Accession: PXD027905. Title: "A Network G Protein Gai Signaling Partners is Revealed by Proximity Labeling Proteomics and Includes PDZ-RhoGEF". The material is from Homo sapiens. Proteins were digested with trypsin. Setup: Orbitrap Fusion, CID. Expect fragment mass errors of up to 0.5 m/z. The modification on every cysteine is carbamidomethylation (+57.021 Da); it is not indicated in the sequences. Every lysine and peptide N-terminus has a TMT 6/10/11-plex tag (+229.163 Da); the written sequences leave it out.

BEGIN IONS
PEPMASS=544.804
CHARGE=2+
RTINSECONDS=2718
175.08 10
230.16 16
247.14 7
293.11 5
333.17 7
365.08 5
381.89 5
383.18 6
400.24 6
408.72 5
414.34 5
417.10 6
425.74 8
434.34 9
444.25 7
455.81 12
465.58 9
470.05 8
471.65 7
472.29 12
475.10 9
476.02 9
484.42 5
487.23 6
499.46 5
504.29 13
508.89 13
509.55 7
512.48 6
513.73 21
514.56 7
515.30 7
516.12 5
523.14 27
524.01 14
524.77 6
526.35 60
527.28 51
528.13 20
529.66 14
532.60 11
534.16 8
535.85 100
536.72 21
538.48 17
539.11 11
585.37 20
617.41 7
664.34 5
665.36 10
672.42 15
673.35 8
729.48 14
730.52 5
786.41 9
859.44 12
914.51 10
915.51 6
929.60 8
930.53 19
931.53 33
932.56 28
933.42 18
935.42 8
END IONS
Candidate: GANLSGGQR 98%
Modified residues: only the fixed ones
Chemical formula: C41[13C]4H78N15[15N]O15
Calculated monoisotopic mass: 1087.5937 Da
Share of listed intensity explained: 29%
From protein: ATP-binding cassette sub-family C member 5 (ABCC5, O15440)
Protein positions: 682-690
Taxon: Homo sapiens
Precursor neutral mass: 1087.593 Da
Ion assignments:
175.08  y1
400.24  y4-NH3
444.25  a3
472.29  b3
487.23  y5-NH3
504.29  y5
535.85  precursor-H2O^2
585.37  b4
617.41  y6
672.42  b5
673.35  b5 13C
729.48  b6
730.52  b6 13C
786.41  b7
914.51  b8
915.51  b8 13C